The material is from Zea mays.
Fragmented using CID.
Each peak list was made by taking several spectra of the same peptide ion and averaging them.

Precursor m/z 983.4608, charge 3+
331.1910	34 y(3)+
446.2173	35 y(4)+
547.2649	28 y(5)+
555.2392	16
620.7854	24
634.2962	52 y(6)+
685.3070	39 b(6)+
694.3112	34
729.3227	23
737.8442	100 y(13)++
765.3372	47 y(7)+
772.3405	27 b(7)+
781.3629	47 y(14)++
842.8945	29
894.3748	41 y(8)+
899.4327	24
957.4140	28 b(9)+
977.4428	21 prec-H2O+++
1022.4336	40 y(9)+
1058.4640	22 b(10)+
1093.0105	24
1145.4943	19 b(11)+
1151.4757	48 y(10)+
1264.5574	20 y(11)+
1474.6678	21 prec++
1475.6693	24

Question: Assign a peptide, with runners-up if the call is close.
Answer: ELEANQSGQTSLESPLLEQEMSTDPSK
Chance of being right: 0.99

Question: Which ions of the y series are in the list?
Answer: y3, y4, y5, y6, y7, y8, y9, y10, y11, y13 and y14.